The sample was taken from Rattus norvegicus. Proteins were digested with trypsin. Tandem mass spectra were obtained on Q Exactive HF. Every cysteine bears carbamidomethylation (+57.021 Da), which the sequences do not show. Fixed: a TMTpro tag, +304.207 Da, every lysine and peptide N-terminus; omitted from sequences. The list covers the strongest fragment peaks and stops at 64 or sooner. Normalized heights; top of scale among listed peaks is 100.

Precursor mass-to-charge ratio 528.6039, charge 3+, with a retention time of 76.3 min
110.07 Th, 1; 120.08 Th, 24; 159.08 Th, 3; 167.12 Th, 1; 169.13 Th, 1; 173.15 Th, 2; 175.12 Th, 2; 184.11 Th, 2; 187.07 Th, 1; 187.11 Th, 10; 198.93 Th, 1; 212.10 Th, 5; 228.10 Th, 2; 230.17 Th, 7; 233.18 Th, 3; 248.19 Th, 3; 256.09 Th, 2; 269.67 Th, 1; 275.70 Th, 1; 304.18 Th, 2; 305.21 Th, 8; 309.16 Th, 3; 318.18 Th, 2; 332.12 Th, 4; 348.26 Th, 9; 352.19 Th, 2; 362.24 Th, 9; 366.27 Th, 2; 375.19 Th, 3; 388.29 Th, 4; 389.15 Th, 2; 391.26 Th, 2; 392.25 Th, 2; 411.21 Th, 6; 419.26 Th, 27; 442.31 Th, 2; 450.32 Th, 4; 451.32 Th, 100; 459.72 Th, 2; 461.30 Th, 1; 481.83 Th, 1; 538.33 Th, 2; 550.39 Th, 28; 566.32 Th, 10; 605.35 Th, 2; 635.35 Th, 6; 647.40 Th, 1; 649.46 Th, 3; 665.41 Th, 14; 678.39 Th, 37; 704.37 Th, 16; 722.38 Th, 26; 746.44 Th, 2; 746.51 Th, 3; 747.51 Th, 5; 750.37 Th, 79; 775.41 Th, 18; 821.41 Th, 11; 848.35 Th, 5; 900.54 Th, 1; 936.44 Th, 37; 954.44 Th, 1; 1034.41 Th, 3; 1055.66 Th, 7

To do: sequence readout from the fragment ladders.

The neutral mass is 1582.790 Da for the 3+ precursor at m/z 528.6039.

y series (read from the C-terminus; start 19.018, water plus a proton):
y1 451.32: +432.30 = K(+304.21)
y2 550.39: +99.07 = V
y3 665.41: +115.02 = D
What is left from the last y ion to MH+: 918.39 = a gap, not read here

With a proton (1.007) as the starting point, the b ladder from the N-terminus reads:
b1 362.24: +361.23 = G with the terminal +304.21
b2 419.26: +57.02 = G
b3 566.32: +147.06 = F
b? 848.35: +282.03 = a gap, not read here
b? 1034.41: +186.06 = a gap, perhaps W, or A + D, or E + G
From the final b ion to the whole peptide (MH+ minus water): 531.38 = a gap, perhaps K(+304.21) + V

Joining the ladders at b 848.35 and y 665.41: 71.04 = A

What the steps support is GGF[282.03 Da]ADVK; they leave the rest open.

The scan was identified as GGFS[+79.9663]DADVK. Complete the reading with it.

282.03 Da is S[+79.9663]D, whose residues add up to 282.025.
Whole peptide: calculated 1582.789 Da, measured 1582.790.

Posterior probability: 99%
Peak assignments: 120.08: immonium F, 159.08: internal DA-28, 187.07: internal DA, 275.70: y2^2, 305.21: tag ion, 362.24: b1, 391.26: a2, 419.26: b2, 451.32: y1, 538.33: a3, 550.39: y2, 566.32: b3, 635.35: b4-98, 647.40: y3-18, 665.41: y3, 750.37: b5-98, 821.41: b6-98, 848.35: b5, 936.44: b7-98, 1034.41: b7